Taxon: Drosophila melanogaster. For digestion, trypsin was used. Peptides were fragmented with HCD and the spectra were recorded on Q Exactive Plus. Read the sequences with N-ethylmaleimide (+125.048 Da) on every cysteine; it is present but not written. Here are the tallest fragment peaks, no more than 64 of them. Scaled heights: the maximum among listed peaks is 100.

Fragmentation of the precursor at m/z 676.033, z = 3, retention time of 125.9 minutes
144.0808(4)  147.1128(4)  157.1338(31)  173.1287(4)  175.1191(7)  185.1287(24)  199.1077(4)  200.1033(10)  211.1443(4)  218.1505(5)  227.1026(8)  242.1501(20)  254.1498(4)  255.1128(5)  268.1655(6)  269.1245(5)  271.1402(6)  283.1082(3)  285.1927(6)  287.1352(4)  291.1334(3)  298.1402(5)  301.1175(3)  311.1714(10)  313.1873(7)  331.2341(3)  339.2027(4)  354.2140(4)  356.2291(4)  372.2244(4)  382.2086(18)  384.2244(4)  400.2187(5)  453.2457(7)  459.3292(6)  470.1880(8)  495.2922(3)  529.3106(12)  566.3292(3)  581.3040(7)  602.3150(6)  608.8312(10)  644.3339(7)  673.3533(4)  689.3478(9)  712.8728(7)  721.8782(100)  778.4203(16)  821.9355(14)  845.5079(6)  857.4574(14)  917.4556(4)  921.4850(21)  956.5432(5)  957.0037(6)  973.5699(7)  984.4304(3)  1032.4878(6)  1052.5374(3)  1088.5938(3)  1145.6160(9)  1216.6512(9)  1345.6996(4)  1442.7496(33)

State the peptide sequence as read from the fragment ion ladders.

The precursor ion at m/z 676.033 carries charge 3+, so its neutral mass is 2025.077 Da.

y ions, from the C-terminus, starting at water plus a proton (19.018):
y1 147.1128: +128.0950 = K
y2 218.1505: +71.0377 = A
y3 331.2341: +113.0836 = L/I
y4 459.3292: +128.0951 = K
y? 845.5079: +386.1787 = a gap, left open
y? 973.5699: +128.0620 = Q
y? 1088.5938: +115.0239 = D
y? 1145.6160: +57.0222 = G
y? 1216.6512: +71.0352 = A
y? 1345.6996: +129.0484 = E
y? 1442.7496: +97.0500 = P
MH+ exceeds the last y ion by 583.33, corresponding to a gap, left open

From the N-terminus, the b series, with one proton (1.007) as its origin:
b2 185.1287: +184.1214 = maybe A + L/I; order not shown
b3 242.1501: +57.0214 = G
b4 313.1873: +71.0372 = A
b5 384.2244: +71.0371 = A

The complement of y 1442.7496 lies 200.12 from b 384.2244: maybe L/I + S, or T + V; order not shown

The steps fix <gap 184.1214>GAA<gap 200.12>PEAGDQ<gap 386.1787>KLAK, where a mass stands for residues that they leave open. Read L as L or I.

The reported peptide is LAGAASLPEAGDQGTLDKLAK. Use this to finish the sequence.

Gap 184.1214 -> LA (184.121)
Gap 200.12 -> SL (200.116)
Gap 386.1787 -> GTLD (386.180)
Peptide mass: 2025.074 Da (calculated).

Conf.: very strong
Fragment matches:
147.1128 y1
218.1505 y2
331.2341 y3
459.3292 y4
845.5079 y8
973.5699 y9
1088.5938 y10
1145.6160 y11
1216.6512 y12
608.8312 y12^2+
1345.6996 y13
673.3533 y13^2+
1442.7496 y14
721.8782 y14^2+
778.4203 y15^2+
821.9355 y16^2+
857.4574 y17^2+
921.4850 y19^2+
957.0037 y20^2+
185.1287 b2
242.1501 b3
313.1873 b4
384.2244 b5
956.5432 y9-NH3
712.8728 y14-H2O^2+
453.2457 b6-H2O
566.3292 b7-H2O
157.1338 a2
285.1927 a4
356.2291 a5
199.1077 PE-CO internal
200.1033 AGA internal
211.1443 LP internal
227.1026 PE internal
269.1245 QGT-H2O internal
271.1402 AGAA internal
287.1352 QGT internal
298.1402 PEA internal
400.2187 QGTL internal
470.1880 PEAGD internal